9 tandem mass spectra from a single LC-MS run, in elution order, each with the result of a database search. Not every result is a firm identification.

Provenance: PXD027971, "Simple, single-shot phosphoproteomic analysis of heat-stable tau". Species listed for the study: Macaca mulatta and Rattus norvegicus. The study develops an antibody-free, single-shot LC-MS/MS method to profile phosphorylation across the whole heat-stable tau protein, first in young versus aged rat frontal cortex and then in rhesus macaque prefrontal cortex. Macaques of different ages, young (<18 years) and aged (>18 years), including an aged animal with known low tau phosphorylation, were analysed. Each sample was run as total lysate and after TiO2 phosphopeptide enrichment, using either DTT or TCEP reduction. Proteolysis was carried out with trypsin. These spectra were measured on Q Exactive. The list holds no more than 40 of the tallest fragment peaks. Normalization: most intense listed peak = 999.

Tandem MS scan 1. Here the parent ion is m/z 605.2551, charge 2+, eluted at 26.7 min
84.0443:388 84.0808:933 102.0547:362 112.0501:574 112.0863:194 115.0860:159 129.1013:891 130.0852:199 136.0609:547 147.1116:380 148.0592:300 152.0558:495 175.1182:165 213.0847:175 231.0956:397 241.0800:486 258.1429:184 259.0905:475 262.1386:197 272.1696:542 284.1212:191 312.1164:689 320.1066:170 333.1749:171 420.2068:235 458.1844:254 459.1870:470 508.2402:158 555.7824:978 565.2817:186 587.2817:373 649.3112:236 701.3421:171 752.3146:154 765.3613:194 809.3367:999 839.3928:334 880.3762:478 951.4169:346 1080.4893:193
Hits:
#1 EEAAGCNTSAEK | 99%
Modifications: none
Formula: C46H76N14O22S
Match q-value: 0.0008
Observed mass: 1208.496 Da
Residues whose order the peaks leave open: N7-E11
Annotation: 809.3367 is y8; 84.0808 is imm K-NH3; 129.1013 is y1-H2O; 312.1164 is b3-H2O; 241.0800 is b2-H2O; 880.3762 is y9; 259.0905 is b2; 231.0956 is a2; 84.0443 is imm E-H2O; 147.1116 is y1; 102.0547 is a1; 951.4169 is y10; 458.1844 is b5; 649.3112 is y6; 130.0852 is y1-NH3; 258.1429 is y2-H2O; 752.3146 is y7

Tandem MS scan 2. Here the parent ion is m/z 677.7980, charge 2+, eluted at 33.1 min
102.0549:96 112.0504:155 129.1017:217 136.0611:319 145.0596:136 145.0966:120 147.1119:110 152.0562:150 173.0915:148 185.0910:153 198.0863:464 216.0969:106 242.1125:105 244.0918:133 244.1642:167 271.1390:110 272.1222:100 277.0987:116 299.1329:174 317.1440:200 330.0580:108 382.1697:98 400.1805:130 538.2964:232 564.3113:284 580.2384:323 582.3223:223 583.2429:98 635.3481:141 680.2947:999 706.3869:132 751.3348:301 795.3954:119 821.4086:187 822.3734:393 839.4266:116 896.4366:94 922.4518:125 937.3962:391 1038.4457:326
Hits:
#1 GSATTDAAPATS[+79.9663]PK | 90%
#2 GSATTDAAPAT[+79.9663]SPK | 10%
The peaks do not settle the modification site.
Modifications: phosphorylation on S12
Formula: C52H88N15O25P
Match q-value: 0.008
Observed mass: 1353.581 Da
Specificity: one end was not made by the enzyme
Residues whose order the peaks leave open: G1-S2, A10-S12
Annotation for the leading candidate: 680.2947 is y6; 198.0863 is b3-H2O; 822.3734 is y8; 937.3962 is y9; 1038.4457 is y10; 751.3348 is y7; 582.3223 is y6-H3PO4; 129.1017 is y1-H2O; 317.1440 is b4; 299.1329 is b4-H2O; 244.1642 is y2; 173.0915 is int AT; 145.0596 is b2; 400.1805 is b5-H2O; 145.0966 is int AT-CO; 839.4266 is y9-H3PO4; 147.1119 is y1; 216.0969 is b3; 583.2429 is y5

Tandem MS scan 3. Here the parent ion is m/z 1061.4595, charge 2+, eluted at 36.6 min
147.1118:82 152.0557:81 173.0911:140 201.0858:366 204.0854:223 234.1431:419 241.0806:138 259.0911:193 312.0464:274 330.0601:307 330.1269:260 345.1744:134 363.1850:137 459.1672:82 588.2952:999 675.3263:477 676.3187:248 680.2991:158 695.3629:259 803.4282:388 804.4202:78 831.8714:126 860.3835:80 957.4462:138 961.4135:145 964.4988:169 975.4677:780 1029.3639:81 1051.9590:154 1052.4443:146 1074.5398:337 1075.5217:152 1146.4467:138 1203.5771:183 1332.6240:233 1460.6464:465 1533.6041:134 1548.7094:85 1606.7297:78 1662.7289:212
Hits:
#1 AEEEGGSEEEVGDKSPQESK with an M+1 precursor | 99%
Modifications: none
Formula: C84H133N23O41
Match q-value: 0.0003
Observed mass: 2120.904 Da (M+1 peak)
Residues whose order the peaks leave open: A1-E2, G5-E8, G12-D13, P16-Q17
Annotation: 588.2952 is y5; 975.4677 is y9; 675.3263 is y6; 234.1431 is y2; 803.4282 is y7; 201.0858 is b2; 1074.5398 is y10; 330.1269 is b3; 1332.6240 is y12; 1662.7289 is y16; 259.0911 is int EE; 1203.5771 is y11; 1052.4443 is parent-NH3++; 173.0911 is a2; 241.0806 is int EE-H2O; 363.1850 is y3; 1533.6041 is b15; 345.1744 is y3-H2O; 831.8714 is y16++; 147.1118 is y1; 459.1672 is b4; 1029.3639 is b10-H2O

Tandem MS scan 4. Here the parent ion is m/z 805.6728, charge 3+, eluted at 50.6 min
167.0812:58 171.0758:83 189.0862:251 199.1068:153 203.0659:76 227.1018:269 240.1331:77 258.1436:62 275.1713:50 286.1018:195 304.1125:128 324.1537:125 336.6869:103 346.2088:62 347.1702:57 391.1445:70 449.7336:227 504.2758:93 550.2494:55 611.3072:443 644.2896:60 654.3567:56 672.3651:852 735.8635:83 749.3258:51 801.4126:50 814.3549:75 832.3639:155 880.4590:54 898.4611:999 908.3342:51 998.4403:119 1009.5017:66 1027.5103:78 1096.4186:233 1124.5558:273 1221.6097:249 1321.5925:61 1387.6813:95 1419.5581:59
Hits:
#1 TSN[+0.9840]S[+79.9663]TEKTPS[+79.9663]PPEPEPAGTAQK | 90%
Modifications: deamidation on N3, phosphorylation on S4 and phosphorylation on S10
Formula: C94H153N25O45P2
Observed mass: 2413.997 Da
Residues whose order the peaks leave open: T1-S2, S4-S10, P16-A17, G18-T19, Q21-K22
Annotation: 898.4611 is y9; 672.3651 is y7; 611.3072 is y12++; 1124.5558 is y11; 227.1018 is int PE; 189.0862 is b2; 1221.6097 is y12; 1096.4186 is b10-H3PO4; 449.7336 is y9++; 286.1018 is b3-H2O; 832.3639 is b8-H3PO4; 199.1068 is int TP; 304.1125 is b3; 324.1537 is int PPE; 336.6869 is y7++; 1387.6813 is y14-H3PO4; 504.2758 is y5; 171.0758 is b2-H2O; 1027.5103 is y10; 203.0659 is int SN[+0.9840]; 1009.5017 is y10-H2O; 258.1436 is y2-NH3; 346.2088 is y3; 1419.5581 is b13-H3PO4; 654.3567 is y7-H2O; 550.2494 is int PPEPE; 880.4590 is y9-H2O; 801.4126 is y8; 275.1713 is y2

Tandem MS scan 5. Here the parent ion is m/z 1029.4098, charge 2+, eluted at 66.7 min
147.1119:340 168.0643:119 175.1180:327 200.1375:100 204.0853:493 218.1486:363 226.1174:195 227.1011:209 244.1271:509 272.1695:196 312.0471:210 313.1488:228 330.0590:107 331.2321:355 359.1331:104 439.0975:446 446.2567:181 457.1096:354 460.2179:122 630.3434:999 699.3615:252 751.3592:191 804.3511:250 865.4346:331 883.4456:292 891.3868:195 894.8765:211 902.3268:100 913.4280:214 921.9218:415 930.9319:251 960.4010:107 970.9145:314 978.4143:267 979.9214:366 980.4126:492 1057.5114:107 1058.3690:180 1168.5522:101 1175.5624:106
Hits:
#1 KDS[+79.9663]FSQESSPSS[+79.9663]PSDLAK with an M+1 precursor | 60%
#2 KDSFS[+79.9663]QESSPSS[+79.9663]PSDLAK with an M+1 precursor | 25%
#3 KDS[+79.9663]FSQESSPS[+79.9663]SPSDLAK with an M+1 precursor | 5%
The peaks do not settle the modification site.
Observed mass: 2056.805 Da (M+1 peak)
Annotation for the leading candidate: 630.3434 is y6; 244.1271 is b2; 979.9214 is parent-H3PO4++; 218.1486 is y2; 331.2321 is y3; 147.1119 is y1; 883.4456 is y9-H3PO4; 978.4143 is b9-H3PO4; 699.3615 is y7-H3PO4; 804.3511 is b7-H3PO4; 313.1488 is b3-H3PO4; 227.1011 is b2-NH3; 226.1174 is b2-H2O; 891.3868 is b8-H3PO4; 446.2567 is y4; 1058.3690 is b9-H2O; 460.2179 is b4-H3PO4; 1057.5114 is y11-H3PO4; 200.1375 is y2-H2O; 902.3268 is b7

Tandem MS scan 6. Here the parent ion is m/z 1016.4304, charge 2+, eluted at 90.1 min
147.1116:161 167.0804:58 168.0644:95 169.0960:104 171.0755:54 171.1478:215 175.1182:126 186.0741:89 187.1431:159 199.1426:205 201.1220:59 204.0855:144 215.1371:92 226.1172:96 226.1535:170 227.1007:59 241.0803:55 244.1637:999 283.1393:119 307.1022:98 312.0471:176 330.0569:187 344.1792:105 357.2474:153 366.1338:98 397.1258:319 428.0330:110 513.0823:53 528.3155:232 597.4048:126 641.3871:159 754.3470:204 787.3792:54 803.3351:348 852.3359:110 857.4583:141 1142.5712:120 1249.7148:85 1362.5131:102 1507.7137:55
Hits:
#1 VVEPANS[+79.9663]DS[+79.9663]DSELGNIPK with an M+1 precursor | 80%
#2 VVEPANS[+79.9663]DSDS[+79.9663]ELGNIPK with an M+1 precursor | 5%
#3 other | 15%
The peaks do not settle the modification site.
Observed mass: 2030.846 Da (M+1 peak)
Annotation for the leading candidate: 244.1637 is y2; 803.3351 is y15-H3PO4++; 528.3155 is y5; 171.1478 is a2; 199.1426 is b2; 226.1535 is y2-H2O; 147.1116 is y1; 641.3871 is y6; 357.2474 is y3; 857.4583 is y8; 283.1393 is int PAN; 852.3359 is y15++; 169.0960 is int PA; 227.1007 is int EP

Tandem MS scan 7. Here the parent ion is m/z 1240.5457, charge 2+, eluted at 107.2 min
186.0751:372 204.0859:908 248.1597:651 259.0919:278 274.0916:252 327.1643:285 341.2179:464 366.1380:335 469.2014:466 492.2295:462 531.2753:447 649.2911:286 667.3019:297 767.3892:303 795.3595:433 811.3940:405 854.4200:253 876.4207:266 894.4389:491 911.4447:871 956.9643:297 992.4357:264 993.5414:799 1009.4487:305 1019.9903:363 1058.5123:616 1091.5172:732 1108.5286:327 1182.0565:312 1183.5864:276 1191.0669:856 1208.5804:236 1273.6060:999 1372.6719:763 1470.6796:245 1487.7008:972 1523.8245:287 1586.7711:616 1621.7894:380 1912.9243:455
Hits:
#1 LGGDGS[+79.9663]PTQVDVSQFGSFKEDTK with an M+1 precursor | 99%
Modifications: phosphorylation on S6
Formula: C103H160N27O42P
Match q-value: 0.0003
Observed mass: 2479.077 Da (M+1 peak)
Residues whose order the peaks leave open: L1-S6, P7-Q9, S13-Q14, F18-K19, E20-D21, T22-K23
Annotation: 1273.6060 is y11; 1487.7008 is y13; 911.4447 is y8; 1191.0669 is parent-H3PO4++; 1372.6719 is y12; 248.1597 is y2; 1058.5123 is y9; 1586.7711 is y14; 469.2014 is b6-H3PO4; 492.2295 is y4; 1912.9243 is y17; 795.3595 is b9-H3PO4; 1019.9903 is y19-H3PO4++; 1108.5286 is b12-H3PO4; 1009.4487 is b11-H3PO4; 767.3892 is y6; 667.3019 is b8-H3PO4; 956.9643 is y17++; 327.1643 is int PTQ; 854.4200 is y7; 1470.6796 is b15-H3PO4

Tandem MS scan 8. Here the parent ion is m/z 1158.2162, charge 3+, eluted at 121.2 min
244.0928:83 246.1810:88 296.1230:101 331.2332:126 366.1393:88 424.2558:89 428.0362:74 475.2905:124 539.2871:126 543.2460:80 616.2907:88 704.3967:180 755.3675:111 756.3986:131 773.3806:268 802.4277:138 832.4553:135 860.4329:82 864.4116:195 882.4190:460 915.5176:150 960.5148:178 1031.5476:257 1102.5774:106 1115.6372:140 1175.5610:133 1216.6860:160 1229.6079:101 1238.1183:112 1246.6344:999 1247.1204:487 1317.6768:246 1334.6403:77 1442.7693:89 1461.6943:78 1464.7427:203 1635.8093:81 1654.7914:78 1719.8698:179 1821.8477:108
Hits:
#1 TADSVS[+79.9663]PLEPPTKDSFPSAFASGAAQQTQTQVK with an M+1 precursor | 60%
#2 TADS[+79.9663]VSPLEPPTKDSFPSAFASGAAQQTQTQVK with an M+1 precursor | 15%
#3 T[+79.9663]ADSVSPLEPPTKDSFPSAFASGAAQQTQTQVK with an M+1 precursor | 10%
#4 other | 15%
The peaks do not settle the modification site.
Observed mass: 3471.627 Da (M+1 peak)
Annotation for the leading candidate: 1246.6344 is y12; 882.4190 is b9-H3PO4; 1031.5476 is y9; 1317.6768 is y13; 1464.7427 is y14; 704.3967 is y6; 1719.8698 is y17; 960.5148 is y8; 832.4553 is y7; 475.2905 is y4; 1238.1183 is y24-NH3++; 1102.5774 is y10; 1229.6079 is y12-NH3; 424.2558 is int PPTK; 246.1810 is y2; 860.4329 is y17++; 543.2460 is b6-H3PO4; 1654.7914 is b16-H3PO4

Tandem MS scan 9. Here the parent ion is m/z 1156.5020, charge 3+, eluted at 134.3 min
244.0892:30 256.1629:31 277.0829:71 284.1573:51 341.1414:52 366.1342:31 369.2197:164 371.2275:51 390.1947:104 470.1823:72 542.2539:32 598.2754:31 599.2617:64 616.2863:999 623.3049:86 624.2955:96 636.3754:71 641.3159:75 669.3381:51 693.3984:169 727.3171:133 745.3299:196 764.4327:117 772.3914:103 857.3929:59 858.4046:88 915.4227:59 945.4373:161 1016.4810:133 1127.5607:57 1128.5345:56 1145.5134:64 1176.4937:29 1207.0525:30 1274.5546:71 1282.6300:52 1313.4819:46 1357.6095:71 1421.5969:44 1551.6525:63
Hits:
#1 EAINNVDTSS[+79.9663]SDFTILQEM[+15.9949]EEASLEPENEK with an M+2 precursor | 30%
#2 EAINNVDTS[+79.9663]SSDFTILQEM[+15.9949]EEASLEPENEK with an M+2 precursor | 30%
#3 EAINNVDTSSS[+79.9663]DFTILQEM[+15.9949]EEASLEPENEK with an M+2 precursor | 20%
#4 EAINNVDTSSSDFT[+79.9663]ILQEM[+15.9949]EEASLEPENEK with an M+2 precursor | 5%
#5 other | 15%
The peaks do not settle the modification site.
Observed mass: 3466.484 Da (M+2 peak)
Annotation for the leading candidate: 616.2863 is y5; 745.3299 is y6; 945.4373 is y8; 727.3171 is y6-H2O; 1016.4810 is y9; 390.1947 is y3; 624.2955 is b6-NH3; 858.4046 is y7; 623.3049 is b6-H2O; 641.3159 is b6; 470.1823 is int EPEN; 1274.5546 is y11; 277.0829 is int EM[+15.9949]; 1145.5134 is y10; 599.2617 is y5-NH3; 857.3929 is b8; 341.1414 is int PEN; 1313.4819 is b12; 1421.5969 is y12; 542.2539 is b5; 598.2754 is y5-H2O; 244.0892 is int EN